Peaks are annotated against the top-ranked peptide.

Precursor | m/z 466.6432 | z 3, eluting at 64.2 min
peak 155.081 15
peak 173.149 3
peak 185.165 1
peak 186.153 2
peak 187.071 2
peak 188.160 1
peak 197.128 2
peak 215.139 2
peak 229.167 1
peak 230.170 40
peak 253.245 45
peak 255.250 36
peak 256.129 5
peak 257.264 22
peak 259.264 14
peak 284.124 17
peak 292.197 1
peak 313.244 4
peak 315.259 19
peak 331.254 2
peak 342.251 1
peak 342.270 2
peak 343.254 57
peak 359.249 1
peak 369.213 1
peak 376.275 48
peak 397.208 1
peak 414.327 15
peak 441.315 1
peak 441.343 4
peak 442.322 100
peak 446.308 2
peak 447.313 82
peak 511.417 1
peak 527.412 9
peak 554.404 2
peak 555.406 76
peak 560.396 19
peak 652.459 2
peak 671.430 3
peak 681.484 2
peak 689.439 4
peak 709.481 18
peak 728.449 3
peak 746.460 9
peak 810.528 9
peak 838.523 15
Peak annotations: 155.081 [int PG], 187.071 [int GE], 230.170 [intact tag], 284.124 [int PGE], 315.259 [a1], 343.254 [b1], 359.249 [y1-17], 376.275 [y1], 397.208 [int LPGE], 414.327 [a2], 442.322 [b2], 447.313 [y2], 527.412 [a3], 555.406 [b3], 560.396 [y3], 652.459 [b4], 671.430 [y4-18], 681.484 [a5], 689.439 [y4], 709.481 [b5], 728.449 [y5-18], 746.460 [y5], 810.528 [a6], 838.523 [b6]
Rank 1: [TMT6plex]-LVLPGELAK[TMT6plex] (confidence 0.99)
Modifications: a TMT 6/10/11-plex tag on the N-terminus and a TMT 6/10/11-plex tag on K9
Calculated mass: 1396.9059 Da
Mass error: +1.3 ppm
Share of listed intensity explained: 78%
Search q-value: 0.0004

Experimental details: Source organism: Lathyrus oleraceus subsp. oleraceus. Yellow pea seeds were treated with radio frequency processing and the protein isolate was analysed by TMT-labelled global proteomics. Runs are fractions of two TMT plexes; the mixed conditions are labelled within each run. Conditions of this sample: material: seed protein isolate. The protease used was trypsin. Data were collected on Q Exactive.